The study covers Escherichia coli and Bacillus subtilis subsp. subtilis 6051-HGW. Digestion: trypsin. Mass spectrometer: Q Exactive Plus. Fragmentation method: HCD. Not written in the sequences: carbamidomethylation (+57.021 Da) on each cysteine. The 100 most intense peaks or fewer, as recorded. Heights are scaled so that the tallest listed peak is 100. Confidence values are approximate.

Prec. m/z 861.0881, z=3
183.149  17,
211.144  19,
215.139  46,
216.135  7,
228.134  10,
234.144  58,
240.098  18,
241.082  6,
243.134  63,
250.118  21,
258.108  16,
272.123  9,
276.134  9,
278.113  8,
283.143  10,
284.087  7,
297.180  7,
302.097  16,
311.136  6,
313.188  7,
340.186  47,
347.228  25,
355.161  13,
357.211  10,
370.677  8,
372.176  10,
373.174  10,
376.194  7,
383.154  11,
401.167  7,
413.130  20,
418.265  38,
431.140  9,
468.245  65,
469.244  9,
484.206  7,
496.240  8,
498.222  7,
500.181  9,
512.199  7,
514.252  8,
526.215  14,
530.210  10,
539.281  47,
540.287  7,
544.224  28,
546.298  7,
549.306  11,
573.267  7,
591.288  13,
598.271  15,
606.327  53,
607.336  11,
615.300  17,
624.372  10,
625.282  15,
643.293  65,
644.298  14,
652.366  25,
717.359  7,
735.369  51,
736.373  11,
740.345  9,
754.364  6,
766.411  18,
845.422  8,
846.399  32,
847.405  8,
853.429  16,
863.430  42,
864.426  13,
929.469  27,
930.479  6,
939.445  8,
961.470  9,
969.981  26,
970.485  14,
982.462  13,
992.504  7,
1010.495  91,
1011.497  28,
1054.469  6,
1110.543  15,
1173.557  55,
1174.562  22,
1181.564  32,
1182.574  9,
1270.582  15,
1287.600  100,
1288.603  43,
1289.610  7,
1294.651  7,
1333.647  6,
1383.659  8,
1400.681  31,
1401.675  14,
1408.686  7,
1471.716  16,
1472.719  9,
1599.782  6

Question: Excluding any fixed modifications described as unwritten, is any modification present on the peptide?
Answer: No modifications to list.

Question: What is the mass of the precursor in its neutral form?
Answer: First m/z − 1.00728, then × 3: 2580.242 Da.

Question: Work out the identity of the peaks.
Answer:
y2+: 234.14
y3+: 347.23
y4+: 418.27
y5+: 549.31
y6+: 606.33
y7+: 735.37
y8+: 863.43
y9+: 1010.50
y10+: 1173.56
y11+: 1287.60
y12+: 1400.68
y13+: 1471.72
y14+: 1599.78
y17++: 969.98
b2+: 243.13
b3+: 372.18
b5+: 544.22
b6+: 643.29
b7+: 740.35
b8+: 853.43
b11+: 1181.56
b12+: 1294.65
b13+: 1408.69
y2-H2O+: 216.14
y7-H2O+: 717.36
y8-H2O+: 845.42
y8-NH3+: 846.40
y11-NH3+: 1270.58
y12-NH3+: 1383.66
y17-NH3++: 961.47
b5-H2O+: 526.22
b6-H2O+: 625.28
a2+: 215.14
a6+: 615.30
PL-CO internal: 183.15
PL internal: 211.14
IN internal: 228.13
EQ-H2O internal: 240.10
NY-CO internal: 250.12
EQ internal: 258.11
GDV internal: 272.12
FQ internal: 276.13
NY internal: 278.11
EGD-H2O internal: 284.09
EGD internal: 302.10
QAI internal: 313.19
PLE internal: 340.19
EGDV internal: 401.17
EEGD internal: 431.14
PLEQ internal: 468.25
PLEQA internal: 539.28
PLEQAI internal: 652.37
PLEQ internal iso1: 469.24
PLEQA internal iso1: 540.29
y6+ iso1: 607.34
b6+ iso1: 644.30
y7+ iso1: 736.37
y8-NH3+ iso1: 847.41
y8+ iso1: 864.43
y17++ iso1: 970.49
y9+ iso1: 1011.50
y10+ iso1: 1174.56
b11+ iso1: 1182.57
y11+ iso1: 1288.60
y11+ iso2: 1289.61
y12+ iso1: 1401.68
y13+ iso1: 1472.72

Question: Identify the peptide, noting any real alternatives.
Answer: LEEGDVPLEQAINYFQEGMALSK, confident

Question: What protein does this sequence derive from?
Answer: Exodeoxyribonuclease 7 small subunit (xseB, P54522, Bacillus subtilis), residues 26 to 48.

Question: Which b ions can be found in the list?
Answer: b2, b3, b5, b6, b7, b8, b11, b12 and b13.

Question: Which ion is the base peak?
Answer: m/z 1287.600 is assigned as y11+, that is, the last 11 residues (NYFQEGMALSK), charge 1+.